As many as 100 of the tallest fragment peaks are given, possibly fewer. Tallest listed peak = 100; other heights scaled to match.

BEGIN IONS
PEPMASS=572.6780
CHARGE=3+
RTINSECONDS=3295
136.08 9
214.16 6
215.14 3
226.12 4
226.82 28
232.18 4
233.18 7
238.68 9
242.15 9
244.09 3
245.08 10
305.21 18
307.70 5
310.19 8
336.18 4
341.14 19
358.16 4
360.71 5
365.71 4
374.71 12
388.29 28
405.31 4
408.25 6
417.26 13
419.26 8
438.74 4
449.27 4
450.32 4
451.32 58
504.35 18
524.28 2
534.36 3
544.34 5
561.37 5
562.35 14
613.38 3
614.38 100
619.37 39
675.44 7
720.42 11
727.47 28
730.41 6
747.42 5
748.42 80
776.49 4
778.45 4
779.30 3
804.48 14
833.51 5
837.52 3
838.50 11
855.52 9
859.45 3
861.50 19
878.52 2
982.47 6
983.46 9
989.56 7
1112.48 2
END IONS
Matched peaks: 451.32 (y1) | 614.38 (y2) | 307.70 (y2 2+) | 727.47 (y3) | 855.52 (y4) | 504.35 (b2) | 619.37 (b3) | 310.19 (b3 2+) | 748.42 (b4) | 374.71 (b4 2+) | 861.50 (b5) | 989.56 (b6) | 837.52 (y4-H2O) | 838.50 (y4-NH3) | 730.41 (b4-H2O) | 365.71 (b4-H2O 2+) | 405.31 (a1) | 720.42 (a4) | 833.51 (a5) | 214.16 (internal IQ-CO) | 242.15 (internal IQ) | 245.08 (internal DE) | 358.16 (internal DEI) | 136.08 (imm. Y) | 305.21 (intact tag)
Ranking:
  K(+304.21)ADEIQIYK(+304.21) | 0.95
Modified residues: a TMTpro tag on K1 and a TMTpro tag on K9 | Chemical formula: C66[13C]14H132N14[15N]4O22 | Precursor error: +0.4 ppm | Observed mass: 1715.012 Da | Order not shown by the fragments: K1-A2

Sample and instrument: Digestion: trypsin. The instrument in this experiment was Orbitrap Fusion Lumos.